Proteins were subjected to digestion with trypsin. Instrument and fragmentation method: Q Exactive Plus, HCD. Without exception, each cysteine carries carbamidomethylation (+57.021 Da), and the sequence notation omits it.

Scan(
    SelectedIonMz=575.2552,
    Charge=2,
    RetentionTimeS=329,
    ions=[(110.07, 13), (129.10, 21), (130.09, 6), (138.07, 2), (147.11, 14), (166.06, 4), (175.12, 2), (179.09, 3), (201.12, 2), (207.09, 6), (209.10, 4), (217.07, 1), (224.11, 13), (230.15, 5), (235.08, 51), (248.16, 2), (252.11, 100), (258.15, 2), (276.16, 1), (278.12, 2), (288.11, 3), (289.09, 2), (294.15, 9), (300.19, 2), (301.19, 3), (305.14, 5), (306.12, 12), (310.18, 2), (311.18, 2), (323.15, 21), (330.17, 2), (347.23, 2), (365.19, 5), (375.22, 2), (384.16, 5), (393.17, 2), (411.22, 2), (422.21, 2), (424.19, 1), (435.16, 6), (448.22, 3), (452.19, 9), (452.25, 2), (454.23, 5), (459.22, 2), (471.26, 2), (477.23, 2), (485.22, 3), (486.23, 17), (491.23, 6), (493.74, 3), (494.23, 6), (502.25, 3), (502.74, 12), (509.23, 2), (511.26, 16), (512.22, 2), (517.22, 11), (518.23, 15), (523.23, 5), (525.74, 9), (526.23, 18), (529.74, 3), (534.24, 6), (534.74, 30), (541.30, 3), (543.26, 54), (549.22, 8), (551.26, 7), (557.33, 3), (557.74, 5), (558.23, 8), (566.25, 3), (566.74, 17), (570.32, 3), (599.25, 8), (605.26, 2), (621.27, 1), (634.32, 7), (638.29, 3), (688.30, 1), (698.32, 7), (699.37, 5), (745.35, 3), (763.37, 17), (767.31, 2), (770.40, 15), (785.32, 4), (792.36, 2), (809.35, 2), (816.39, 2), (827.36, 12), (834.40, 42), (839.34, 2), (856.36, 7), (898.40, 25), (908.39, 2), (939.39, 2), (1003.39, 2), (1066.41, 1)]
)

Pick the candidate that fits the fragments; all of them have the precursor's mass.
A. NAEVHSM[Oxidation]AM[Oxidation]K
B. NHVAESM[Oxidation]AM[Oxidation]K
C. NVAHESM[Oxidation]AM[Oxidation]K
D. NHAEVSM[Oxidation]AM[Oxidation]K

The answer is D, NHAEVSM[Oxidation]AM[Oxidation]K.

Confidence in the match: almost certain, 99%
Fragment annotation: {"b2": 252.11, "p-CH4SO++": 543.26, "b2-NH3": 235.08, "y8-CH4SO": 834.40, "y8": 898.40, "y1-H2O": 129.10, "b3": 323.15, "y9-CH4SO++": 486.23, "p-NH3++": 566.74, "y7-CH4SO": 763.37, "y9++": 518.23, "y1": 147.11, "a2": 224.11, "imm(H)": 110.07, "b3-NH3": 306.12, "y7": 827.36, "y2": 294.15, "b4": 452.19, "y5": 599.25, "y6-CH4SO": 634.32, "b8": 856.36, "b5": 551.26, "y6": 698.32, "y1-NH3": 130.09, "b4-NH3": 435.16, "b7-H2O++": 384.16, "y2-CH4SO": 230.15, "y3": 365.19, "b3-H2O": 305.14, "b7": 785.32, "internal-HA": 209.10, "p-H2O++": 566.25, "y4-CH4SO": 448.22, "b6": 638.29, "y3-CH4SO": 301.19, "y7-H2O": 809.35, "y4": 512.22, "b8-CH4SO": 792.36, "y9-H2O++": 509.23, "b7-H2O": 767.31, "b9": 1003.39, "b7++": 393.17, "b8-NH3": 839.34, "b9-CH4SO": 939.39, "b6-NH3": 621.27, "a4": 424.19}